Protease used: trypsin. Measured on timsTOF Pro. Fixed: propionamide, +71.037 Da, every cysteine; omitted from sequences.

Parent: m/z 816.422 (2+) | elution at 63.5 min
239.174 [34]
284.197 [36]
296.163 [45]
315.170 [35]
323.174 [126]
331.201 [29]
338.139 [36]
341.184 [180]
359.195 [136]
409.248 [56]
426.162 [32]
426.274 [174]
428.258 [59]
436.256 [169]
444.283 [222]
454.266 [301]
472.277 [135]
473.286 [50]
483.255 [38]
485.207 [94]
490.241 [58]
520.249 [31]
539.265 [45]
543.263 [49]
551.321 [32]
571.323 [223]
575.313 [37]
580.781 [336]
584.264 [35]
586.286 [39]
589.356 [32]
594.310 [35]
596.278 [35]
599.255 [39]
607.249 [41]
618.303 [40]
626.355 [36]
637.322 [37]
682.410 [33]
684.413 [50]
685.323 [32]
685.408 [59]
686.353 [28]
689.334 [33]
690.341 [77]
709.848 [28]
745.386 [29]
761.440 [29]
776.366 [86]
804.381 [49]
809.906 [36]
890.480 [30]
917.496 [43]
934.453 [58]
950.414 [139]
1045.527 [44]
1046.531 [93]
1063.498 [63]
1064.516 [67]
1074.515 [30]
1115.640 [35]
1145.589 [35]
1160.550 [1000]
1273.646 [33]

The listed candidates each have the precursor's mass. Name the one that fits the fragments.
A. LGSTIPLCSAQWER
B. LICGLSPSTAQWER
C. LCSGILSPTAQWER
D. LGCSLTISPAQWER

Best fit: A
Matched b and y ions stand at 13 for A, 4 for B, 4 for C and 3 for D.

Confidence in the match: 0.99
Marked peaks: 341.184 = b4-18, 359.195 = b4, 444.283 = a5, 454.266 = b5-18, 472.277 = b5, 490.241 = y3, 543.263 = internal-PLCSA, 551.321 = b6-18, 580.781 = y9^2, 618.303 = y4, 637.322 = y10^2, 682.410 = b7, 689.334 = y5, 776.366 = y6, 950.414 = y7, 1063.498 = y8, 1160.550 = y9, 1273.646 = y10